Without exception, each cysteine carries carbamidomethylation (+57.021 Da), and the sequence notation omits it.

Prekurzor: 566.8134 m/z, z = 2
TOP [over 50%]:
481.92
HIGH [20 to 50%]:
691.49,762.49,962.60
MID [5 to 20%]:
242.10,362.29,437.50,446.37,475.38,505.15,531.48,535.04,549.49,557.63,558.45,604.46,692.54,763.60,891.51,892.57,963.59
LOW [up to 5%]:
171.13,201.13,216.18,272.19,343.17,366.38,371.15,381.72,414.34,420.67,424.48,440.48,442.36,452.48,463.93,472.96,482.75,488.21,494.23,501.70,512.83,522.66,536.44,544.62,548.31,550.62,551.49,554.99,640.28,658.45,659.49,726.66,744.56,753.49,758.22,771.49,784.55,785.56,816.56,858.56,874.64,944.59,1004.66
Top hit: AVAEASELSKK [99%]
Precursor mass error: -1.2 ppm
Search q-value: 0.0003
Precursor neutral mass: 1131.612 Da
Cleavage: one end was not made by the enzyme
Order taken from the database: none
Peak annotations:
171.13	b2
242.10	b3
343.17	a4
362.29	y3
371.15	b4
414.34	a5
446.37	y8 2+
475.38	y4
481.92	y9 2+
531.48	y10 2+
557.63	parent-H2O 2+
604.46	y5
658.45	b7
691.49	y6
692.54	y6 13C
753.49	b8-H2O
762.49	y7
763.60	y7 13C
771.49	b8
858.56	b9
891.51	y8
892.57	y8 13C
944.59	y9-H2O
962.60	y9
963.59	y9 13C

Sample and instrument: Organism(s): Bacillus subtilis subsp. subtilis str. 168. Enzyme used for proteolysis: trypsin. Fragmentation | CID. Expect fragment mass errors of up to 0.5 m/z.